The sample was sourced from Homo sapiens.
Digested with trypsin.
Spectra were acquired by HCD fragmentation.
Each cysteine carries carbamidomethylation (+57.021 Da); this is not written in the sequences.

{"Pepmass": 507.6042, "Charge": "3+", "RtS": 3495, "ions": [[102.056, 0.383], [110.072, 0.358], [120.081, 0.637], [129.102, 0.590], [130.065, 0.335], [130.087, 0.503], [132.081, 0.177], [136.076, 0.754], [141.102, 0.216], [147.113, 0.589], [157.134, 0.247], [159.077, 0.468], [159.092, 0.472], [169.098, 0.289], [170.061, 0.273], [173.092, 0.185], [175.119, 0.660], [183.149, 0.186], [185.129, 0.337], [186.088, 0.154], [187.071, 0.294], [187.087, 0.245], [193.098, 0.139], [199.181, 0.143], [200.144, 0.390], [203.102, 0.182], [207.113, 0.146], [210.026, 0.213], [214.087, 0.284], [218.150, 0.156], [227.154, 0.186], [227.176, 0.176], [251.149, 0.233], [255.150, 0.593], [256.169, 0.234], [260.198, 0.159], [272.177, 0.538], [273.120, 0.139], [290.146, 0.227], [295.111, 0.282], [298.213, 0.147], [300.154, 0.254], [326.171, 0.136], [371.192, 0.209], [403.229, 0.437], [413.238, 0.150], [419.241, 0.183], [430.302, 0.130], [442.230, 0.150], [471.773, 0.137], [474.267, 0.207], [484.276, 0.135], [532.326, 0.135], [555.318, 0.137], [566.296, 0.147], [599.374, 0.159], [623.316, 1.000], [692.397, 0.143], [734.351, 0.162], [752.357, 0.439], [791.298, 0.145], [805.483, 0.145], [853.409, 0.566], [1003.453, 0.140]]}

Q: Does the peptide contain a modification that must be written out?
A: No reportable modification.

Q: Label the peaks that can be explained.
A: E immonium at 102.056; Y immonium at 136.076; a(2) at 159.077; y(1) at 175.119; b(2) at 187.071; y(2)-17 at 273.120; y(2) at 290.146; internal-AIL at 298.213; b(3) at 300.154; y(3) at 403.229; b(4) at 413.238; b(5) at 484.276; b(6) at 555.318; y(4) at 566.296; y(5) at 623.316; y(6)-18 at 734.351; y(6) at 752.357; y(7) at 853.409

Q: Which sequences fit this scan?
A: {"DAILAAITEGYLDR": "99%"}

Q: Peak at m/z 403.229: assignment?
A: The signal at m/z 403.229 corresponds to y(3), namely the last 3 residues (LDR), charge 1+.

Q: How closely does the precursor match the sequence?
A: Using the theoretical m/z of 507.6034, one obtains an error of +1.7 ppm.